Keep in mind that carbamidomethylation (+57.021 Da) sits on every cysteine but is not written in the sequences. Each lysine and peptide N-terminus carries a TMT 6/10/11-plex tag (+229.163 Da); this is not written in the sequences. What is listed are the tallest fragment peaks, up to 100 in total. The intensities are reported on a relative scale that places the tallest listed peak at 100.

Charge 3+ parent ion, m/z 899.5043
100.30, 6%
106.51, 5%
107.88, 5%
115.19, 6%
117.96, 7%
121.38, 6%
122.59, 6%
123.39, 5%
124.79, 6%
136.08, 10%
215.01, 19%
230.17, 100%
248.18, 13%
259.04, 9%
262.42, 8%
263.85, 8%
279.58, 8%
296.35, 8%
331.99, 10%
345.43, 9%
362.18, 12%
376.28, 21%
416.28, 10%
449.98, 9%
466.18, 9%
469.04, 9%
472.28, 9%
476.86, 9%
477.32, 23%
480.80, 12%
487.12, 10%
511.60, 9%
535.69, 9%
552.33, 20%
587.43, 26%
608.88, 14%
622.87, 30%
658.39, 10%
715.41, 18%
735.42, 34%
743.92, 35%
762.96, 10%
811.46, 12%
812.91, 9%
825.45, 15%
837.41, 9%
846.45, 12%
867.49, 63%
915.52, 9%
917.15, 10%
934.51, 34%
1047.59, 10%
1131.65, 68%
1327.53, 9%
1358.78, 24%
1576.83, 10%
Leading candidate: KPFEGNLNAGYLAQSGNTK
Confidence in the match: 0.99
Modified residues: only the fixed ones; Elemental formula: C112[13C]12H197N28[15N]3O35; Calculated mass: 2695.4902 Da; Precursor error: +0.3 ppm; Share of listed intensity explained: 55%; Bonds covered: 13 of 18; Order not shown by the fragments: P2-F3, G5-N6, A13-Q14, S15-N17
Peaks accounted for:
- 136.08: immonium Y
- 230.17: cleaved tag
- 376.28: y1+
- 416.28: b3++
- 472.28: b4-NH3++
- 477.32: y2+
- 480.80: b4++
- 587.43: b1+
- 622.87: b7++
- 715.41: b9++
- 735.42: y5+
- 743.92: b10++
- 825.45: b11++
- 846.45: y6-NH3+
- 934.51: y7+
- 1047.59: y8+
- 1131.65: b6+
- 1358.78: b8+

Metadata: Enzyme used for proteolysis: trypsin. Spectra from Orbitrap Fusion Lumos.